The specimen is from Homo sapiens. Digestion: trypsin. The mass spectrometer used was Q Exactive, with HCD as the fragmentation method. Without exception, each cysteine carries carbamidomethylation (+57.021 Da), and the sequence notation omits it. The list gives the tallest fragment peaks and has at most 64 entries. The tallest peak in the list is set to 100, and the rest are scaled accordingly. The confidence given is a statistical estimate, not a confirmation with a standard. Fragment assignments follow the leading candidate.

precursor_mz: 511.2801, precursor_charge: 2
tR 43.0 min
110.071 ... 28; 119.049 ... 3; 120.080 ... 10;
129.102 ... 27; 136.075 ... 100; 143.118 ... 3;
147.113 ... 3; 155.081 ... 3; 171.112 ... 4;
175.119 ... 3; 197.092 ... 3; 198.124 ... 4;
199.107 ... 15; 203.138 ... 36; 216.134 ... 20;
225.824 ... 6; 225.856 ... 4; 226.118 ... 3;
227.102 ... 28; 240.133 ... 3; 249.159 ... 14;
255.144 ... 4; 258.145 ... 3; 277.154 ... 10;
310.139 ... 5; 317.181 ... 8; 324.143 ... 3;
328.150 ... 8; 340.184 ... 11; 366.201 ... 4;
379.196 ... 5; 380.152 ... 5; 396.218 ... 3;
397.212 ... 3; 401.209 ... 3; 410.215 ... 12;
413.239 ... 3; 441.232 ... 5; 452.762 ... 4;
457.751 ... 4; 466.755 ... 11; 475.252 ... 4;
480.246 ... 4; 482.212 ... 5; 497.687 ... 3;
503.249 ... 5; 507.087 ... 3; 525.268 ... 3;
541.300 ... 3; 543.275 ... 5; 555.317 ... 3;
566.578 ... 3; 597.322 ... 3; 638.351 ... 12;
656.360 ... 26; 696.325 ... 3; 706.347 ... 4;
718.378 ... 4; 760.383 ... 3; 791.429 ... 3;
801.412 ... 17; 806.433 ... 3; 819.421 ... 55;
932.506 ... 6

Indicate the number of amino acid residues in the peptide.
The peptide is 9 residues long.

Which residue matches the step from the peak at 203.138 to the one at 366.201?
A residue mass of 163.063, that of tyrosine (Y), matches the observed gap of 163.063.

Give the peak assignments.
136.08 Imm-Y; 198.12 b2-H2O; 199.11 b2-NH3; 203.14 y2; 216.13 b2; 227.10 internal PE; 249.16 internal IY-CO; 277.15 internal IY; 310.14 internal TPE-H2O; 317.18 b3; 328.15 internal TPE; 340.18 internal PEI; 366.20 y3; 401.21 b7-H2O^2; 410.22 b7^2; 441.23 internal TPEI; 457.75 b8-H2O^2; 466.76 b8^2; 503.25 internal PEIY; 525.27 b5-H2O; 543.28 b5; 638.35 b6-H2O; 656.36 b6; 791.43 a7; 801.41 b7-H2O; 806.43 y7; 819.42 b7; 932.51 b8

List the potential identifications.
1. SKTPEIYLA (prob. 99%)